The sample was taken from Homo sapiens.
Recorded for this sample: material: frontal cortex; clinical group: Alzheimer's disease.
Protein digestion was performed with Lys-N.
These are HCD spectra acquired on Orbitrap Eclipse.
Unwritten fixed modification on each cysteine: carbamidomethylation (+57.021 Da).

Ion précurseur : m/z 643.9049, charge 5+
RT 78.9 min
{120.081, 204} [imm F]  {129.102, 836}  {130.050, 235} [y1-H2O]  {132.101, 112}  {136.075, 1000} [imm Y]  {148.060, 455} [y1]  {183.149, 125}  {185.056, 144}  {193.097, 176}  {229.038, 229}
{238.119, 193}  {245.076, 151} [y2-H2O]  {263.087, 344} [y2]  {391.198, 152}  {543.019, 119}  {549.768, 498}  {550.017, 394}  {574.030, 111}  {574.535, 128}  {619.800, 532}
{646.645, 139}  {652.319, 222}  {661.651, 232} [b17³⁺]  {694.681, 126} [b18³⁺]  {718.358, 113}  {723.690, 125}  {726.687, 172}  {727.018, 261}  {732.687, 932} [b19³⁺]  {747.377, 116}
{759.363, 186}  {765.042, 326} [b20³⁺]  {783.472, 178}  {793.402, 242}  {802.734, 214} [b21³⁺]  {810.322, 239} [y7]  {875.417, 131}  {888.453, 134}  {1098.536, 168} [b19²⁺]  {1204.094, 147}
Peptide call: KPFPWGDGNHTLFHNPHVNPLPTGYEDE
Confidence: probable, 90%
Formula: C148H203N39O43
Theoretical neutral mass: 3214.4897 Da
Error: -0.5 ppm
Bonds covered: 7 of 27
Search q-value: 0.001
Source protein: Cytochrome c oxidase subunit 6A1, mitochondrial (COX6A1, P12074)
Precursor neutral mass: 3214.488 Da
Order not shown by the fragments: K1-H17, P22-E26